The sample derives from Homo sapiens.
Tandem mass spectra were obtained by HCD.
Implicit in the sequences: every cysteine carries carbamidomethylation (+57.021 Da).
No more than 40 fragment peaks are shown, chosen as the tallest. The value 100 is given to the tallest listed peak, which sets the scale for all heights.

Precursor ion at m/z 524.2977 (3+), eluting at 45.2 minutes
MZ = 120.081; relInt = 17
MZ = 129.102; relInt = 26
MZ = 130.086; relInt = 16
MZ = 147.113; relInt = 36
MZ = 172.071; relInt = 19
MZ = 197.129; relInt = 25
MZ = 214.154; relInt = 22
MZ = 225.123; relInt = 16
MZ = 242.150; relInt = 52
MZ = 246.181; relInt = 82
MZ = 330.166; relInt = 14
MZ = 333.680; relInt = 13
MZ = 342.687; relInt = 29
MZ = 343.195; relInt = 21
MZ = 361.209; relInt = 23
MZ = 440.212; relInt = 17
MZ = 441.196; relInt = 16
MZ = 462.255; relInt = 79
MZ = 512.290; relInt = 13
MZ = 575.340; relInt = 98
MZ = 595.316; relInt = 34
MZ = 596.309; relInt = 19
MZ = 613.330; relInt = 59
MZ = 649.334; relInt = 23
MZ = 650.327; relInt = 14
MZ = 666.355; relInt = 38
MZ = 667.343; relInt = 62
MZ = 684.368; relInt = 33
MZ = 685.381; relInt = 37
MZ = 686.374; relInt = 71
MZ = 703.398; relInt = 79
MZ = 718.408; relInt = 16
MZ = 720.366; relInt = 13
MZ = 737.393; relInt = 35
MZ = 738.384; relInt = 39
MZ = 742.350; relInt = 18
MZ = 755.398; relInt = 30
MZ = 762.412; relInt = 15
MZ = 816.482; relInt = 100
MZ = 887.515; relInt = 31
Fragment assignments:
y1-H2O 129.102
y1-NH3 130.086
y1 147.113
internal-GN 172.071
a2 214.154
b2-NH3 225.123
b2 242.150
y2 246.181
internal-ITD 330.166
y3-H2O 343.195
y3 361.209
y4 462.255
y5 575.340
b6-H2O 595.316
b6-NH3 596.309
b6 613.330
b7-H2O 666.355
b7-NH3 667.343
b7 684.368
y6-H2O 685.381
y6-NH3 686.374
y6 703.398
b8-H2O 737.393
b8-NH3 738.384
b8 755.398
y7 816.482
y8 887.515
Rank 1: QLSLGNAALQITDVK - 99%
Mods: none
Formula: C68H119N19O23
Calculated monoisotopic mass: 1569.8726 Da
Error: -0.9 ppm
Protein match: Programmed cell death 1 ligand 1 (CD274, Q9NZQ7)
Residues: 91-105
Organism: Homo sapiens
Neutral mass: 1569.871 Da